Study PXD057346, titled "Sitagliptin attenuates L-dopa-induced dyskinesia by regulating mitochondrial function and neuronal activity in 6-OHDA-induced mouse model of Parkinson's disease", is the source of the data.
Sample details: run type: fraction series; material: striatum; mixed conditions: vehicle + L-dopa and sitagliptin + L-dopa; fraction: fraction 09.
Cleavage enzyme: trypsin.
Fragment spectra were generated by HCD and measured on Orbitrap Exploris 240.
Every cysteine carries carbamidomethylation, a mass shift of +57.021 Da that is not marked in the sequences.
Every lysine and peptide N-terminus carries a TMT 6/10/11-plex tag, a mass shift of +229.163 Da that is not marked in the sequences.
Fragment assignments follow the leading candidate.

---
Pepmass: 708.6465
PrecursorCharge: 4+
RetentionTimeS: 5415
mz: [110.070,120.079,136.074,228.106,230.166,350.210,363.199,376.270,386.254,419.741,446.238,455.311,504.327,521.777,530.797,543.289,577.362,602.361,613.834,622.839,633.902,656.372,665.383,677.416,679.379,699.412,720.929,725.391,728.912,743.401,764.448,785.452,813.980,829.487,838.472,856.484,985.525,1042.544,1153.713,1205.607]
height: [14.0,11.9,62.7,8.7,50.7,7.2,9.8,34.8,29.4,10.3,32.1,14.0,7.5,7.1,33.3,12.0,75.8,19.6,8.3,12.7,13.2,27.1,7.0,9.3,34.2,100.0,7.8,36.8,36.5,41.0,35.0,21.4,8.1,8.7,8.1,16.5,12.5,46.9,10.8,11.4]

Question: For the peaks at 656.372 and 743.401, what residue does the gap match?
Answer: A gap of 87.029 fits serine (S), residue mass 87.032.

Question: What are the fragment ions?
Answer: [(136.074, "Imm-Y"), (230.166, "tag ion"), (350.210, "y4(2+)"), (376.270, "y1"), (446.238, "b2"), (455.311, "internal PK"), (543.289, "b3"), (577.362, "y6(2+)"), (602.361, "y3"), (633.902, "y7(2+)"), (656.372, "b4"), (677.416, "y8(2+)"), (699.412, "y4"), (720.929, "y9(2+)"), (725.391, "b5-18"), (743.401, "b5"), (764.448, "y10(2+)"), (813.980, "y11(2+)"), (838.472, "b6-18"), (856.484, "b6"), (985.525, "b7"), (1042.544, "b8"), (1153.713, "y6"), (1205.607, "b9")]

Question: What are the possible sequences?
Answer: TDPLSLEGYVSSSLPKPPEK
ID confidence: 99%
Competing matches: none in contention